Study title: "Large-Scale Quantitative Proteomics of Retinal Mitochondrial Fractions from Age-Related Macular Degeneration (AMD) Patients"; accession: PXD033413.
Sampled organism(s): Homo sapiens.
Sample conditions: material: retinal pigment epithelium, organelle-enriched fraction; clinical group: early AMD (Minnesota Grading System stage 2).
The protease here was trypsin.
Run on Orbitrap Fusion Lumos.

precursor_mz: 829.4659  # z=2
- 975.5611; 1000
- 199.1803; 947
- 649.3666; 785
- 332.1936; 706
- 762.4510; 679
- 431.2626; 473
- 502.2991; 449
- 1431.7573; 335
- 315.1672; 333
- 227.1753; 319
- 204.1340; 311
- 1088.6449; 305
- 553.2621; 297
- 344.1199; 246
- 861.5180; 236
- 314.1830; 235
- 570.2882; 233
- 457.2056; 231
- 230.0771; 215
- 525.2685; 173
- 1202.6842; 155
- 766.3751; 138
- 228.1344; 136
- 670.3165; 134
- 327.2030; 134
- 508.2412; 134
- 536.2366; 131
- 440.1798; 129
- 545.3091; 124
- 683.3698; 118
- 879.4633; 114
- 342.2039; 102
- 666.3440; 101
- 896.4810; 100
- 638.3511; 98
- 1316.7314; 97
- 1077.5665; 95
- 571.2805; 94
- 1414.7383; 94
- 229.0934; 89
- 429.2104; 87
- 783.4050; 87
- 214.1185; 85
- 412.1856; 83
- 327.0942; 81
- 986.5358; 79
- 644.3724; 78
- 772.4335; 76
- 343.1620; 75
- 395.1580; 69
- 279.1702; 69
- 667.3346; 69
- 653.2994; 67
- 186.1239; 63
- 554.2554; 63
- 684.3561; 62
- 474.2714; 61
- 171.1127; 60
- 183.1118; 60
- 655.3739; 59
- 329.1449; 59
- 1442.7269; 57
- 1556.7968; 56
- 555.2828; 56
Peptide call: LIDNNINVIFAVQGK
Probability correct: 99%
Modified residues: none | Elemental formula: C75H124N20O22 | Theoretical neutral mass: 1656.9199 Da | Precursor mass error: -1.6 ppm | Bond coverage: 12 of 14 | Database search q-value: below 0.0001 | From protein: Integrin beta-8 (ITGB8, P26012) | Location: 332-346 | Organism: Homo sapiens | Neutral mass: 1656.917 Da
Fragment matches:
y2: 204.1340
y3: 332.1936
y4: 431.2626
y5: 502.2991
y6: 649.3666
y7: 762.4510
y8: 861.5180
y9: 975.5611
y10: 1088.6449
y11: 1202.6842
y12: 1316.7314
y13: 1431.7573
b2: 227.1753
b3: 342.2039
b5: 570.2882
b6: 683.3698
b8: 896.4810
y2-H2O: 186.1239
y3-H2O: 314.1830
y3-NH3: 315.1672
y13-NH3: 1414.7383
b5-NH3: 553.2621
b6-NH3: 666.3440
b8-NH3: 879.4633
a2: 199.1803
a6: 655.3739
internal AV: 171.1127
internal NV: 214.1185
internal NI: 228.1344
internal NN: 229.0934
internal DN: 230.0771
internal INV: 327.2030
internal IDN: 343.1620
internal DNN: 344.1199
internal IDNN: 457.2056
internal NVIF: 474.2714